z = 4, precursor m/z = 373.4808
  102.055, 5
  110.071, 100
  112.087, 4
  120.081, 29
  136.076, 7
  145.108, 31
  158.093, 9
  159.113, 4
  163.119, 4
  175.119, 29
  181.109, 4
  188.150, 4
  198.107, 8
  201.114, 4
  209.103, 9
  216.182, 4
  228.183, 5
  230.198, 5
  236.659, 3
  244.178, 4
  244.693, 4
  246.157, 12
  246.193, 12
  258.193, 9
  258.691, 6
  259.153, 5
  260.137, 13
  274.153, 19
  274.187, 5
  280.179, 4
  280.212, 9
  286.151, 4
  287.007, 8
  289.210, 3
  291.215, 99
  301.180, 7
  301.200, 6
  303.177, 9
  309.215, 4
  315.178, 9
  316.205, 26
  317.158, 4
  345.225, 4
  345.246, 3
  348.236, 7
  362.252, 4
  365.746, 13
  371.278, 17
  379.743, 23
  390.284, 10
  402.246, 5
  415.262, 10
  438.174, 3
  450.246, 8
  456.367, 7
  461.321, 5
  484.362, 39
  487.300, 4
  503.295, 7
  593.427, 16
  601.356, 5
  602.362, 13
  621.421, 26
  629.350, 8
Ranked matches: {"(+144.10)-ILLHHAANSVK(+144.10)": "secure"}
Chemical formula: C62[13C]6H115N19[15N]2O16; Precursor error: -2.1 ppm; Share of listed intensity explained: 52%; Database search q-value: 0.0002; Source protein: Succinate-semialdehyde dehydrogenase, mitochondrial (Aldh5a1, Q8BWF0); Location: 279-289; Residues the ladder does not order: A7-S9
Labelled peaks:
* 110.071 = Imm-H
* 145.108 = cleaved tag
* 181.109 = int. HA-CO
* 209.103 = int. HA
* 230.198 = a(1)
* 258.193 = b(1)
* 274.187 = y(1)-NH3
* 291.215 = y(1)
* 371.278 = b(2)
* 379.743 = b(5)++
* 390.284 = y(2)
* 415.262 = b(6)++
* 456.367 = a(3)
* 484.362 = b(3)
* 593.427 = a(4)
* 621.421 = b(4)

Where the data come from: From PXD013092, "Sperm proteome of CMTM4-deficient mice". The origin of the sample is Mus musculus. Sample conditions: material: sperm; itraq mix: Cmtm4 knockout and wild type. Proteins were subjected to digestion with trypsin. The instrument in this experiment was Q Exactive.